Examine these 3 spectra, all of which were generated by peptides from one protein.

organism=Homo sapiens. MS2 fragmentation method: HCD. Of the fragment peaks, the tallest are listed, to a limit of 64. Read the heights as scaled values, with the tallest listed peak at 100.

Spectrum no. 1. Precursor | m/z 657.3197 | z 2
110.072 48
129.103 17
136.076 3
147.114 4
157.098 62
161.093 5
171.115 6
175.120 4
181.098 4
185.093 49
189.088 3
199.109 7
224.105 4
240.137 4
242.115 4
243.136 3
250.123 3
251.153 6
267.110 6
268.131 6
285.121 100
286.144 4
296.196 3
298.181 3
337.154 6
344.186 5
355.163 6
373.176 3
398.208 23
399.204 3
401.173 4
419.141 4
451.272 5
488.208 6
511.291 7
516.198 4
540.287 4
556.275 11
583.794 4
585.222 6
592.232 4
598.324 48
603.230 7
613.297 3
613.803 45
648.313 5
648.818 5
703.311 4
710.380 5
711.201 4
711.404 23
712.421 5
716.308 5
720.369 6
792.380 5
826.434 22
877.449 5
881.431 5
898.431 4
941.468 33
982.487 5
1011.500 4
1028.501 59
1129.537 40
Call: SPTSDDISLLHE, probability 99%
Ions assigned: 110.072 immonium H; 157.098 a2; 161.093 int TS-CO; 171.115 int PT-CO; 181.098 int PT-H2O; 185.093 b2; 189.088 int TS; 199.109 int PT; 251.153 int LH; 267.110 y2-H2O; 268.131 b3-H2O; 285.121 y2; 286.144 b3; 355.163 b4-H2O; 373.176 b4; 398.208 y3; 401.173 int PTSD; 419.141 int TSDD; 451.272 int SLLH; 488.208 b5; 511.291 y4; 516.198 int PTSDD; 556.275 y10-H2O^2; 583.794 b11^2; 585.222 b6-H2O; 598.324 y5; 603.230 b6; 613.803 y11^2; 648.313 p-H2O^2; 648.818 p-NH3^2; 711.404 y6; 716.308 b7; 826.434 y7; 898.431 b9-H2O; 941.468 y8; 1011.500 b10-H2O; 1028.501 y9; 1129.537 y10

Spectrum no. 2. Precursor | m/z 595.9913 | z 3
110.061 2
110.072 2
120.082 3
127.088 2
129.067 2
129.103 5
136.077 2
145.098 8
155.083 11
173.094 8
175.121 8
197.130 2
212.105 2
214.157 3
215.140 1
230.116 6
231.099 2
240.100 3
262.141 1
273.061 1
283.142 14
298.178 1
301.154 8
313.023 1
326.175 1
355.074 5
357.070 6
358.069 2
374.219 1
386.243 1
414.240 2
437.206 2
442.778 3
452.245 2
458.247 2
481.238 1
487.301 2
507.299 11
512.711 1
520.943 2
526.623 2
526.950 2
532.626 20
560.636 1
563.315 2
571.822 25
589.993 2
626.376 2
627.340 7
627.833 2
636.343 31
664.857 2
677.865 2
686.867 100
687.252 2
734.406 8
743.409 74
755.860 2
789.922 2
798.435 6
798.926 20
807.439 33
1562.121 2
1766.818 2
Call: ATQLTEEEQIRIAQR, probability 99%
Ions assigned: 145.098 a2; 155.083 b2-H2O; 173.094 b2; 175.121 y1; 197.130 int LT-H2O; 212.105 int TQ-H2O; 215.140 int LT; 230.116 int TQ; 231.099 int TE; 283.142 b3-H2O; 301.154 b3; 374.219 y3; 386.243 a4; 414.240 b4; 442.778 y7^2; 487.301 y4; 507.299 y8^2; 571.822 y9^2; 589.993 p-H2O^3; 626.376 y5-NH3; 627.340 y10-H2O^2; 627.833 y10-NH3^2; 636.343 y10^2; 677.865 y11-H2O^2; 686.867 y11^2; 734.406 y12-H2O^2; 743.409 y12^2; 798.435 y13-H2O^2; 798.926 y13-NH3^2; 807.439 y13^2

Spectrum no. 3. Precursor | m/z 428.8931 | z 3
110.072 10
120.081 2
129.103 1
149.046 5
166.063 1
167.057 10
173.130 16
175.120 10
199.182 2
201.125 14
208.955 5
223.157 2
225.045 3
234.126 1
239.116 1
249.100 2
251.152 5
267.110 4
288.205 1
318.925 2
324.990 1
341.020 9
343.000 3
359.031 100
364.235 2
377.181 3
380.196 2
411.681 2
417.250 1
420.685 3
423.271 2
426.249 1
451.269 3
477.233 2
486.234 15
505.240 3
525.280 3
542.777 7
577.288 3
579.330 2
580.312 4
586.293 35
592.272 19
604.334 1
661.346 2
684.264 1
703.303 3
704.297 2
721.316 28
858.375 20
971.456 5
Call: ISLLHESQSDR, probability 99%
Ions assigned: 110.072 immonium H; 173.130 a2; 175.120 y1; 201.125 b2; 223.157 int LH-CO; 239.116 int HE-CO; 249.100 int HE-H2O; 251.152 int LH; 267.110 int HE; 364.235 int LLH; 377.181 y3; 380.196 int LHE; 420.685 y7-H2O^2; 451.269 int SLLH; 477.233 y8-H2O^2; 486.234 y8^2; 505.240 y4; 542.777 y9^2; 577.288 y10-H2O^2; 586.293 y10^2; 592.272 y5; 703.303 y6-H2O; 721.316 y6; 858.375 y7; 971.456 y8

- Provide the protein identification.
  RING finger protein 11 (RNF11, Q9Y3C5).

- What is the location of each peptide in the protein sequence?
  SPTSDDISLLHE (7-18), ISLLHESQSDR (13-23), ATQLTEEEQIRIAQR (59-73).

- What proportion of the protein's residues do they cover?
  21% of the protein: 32 of 154 residues.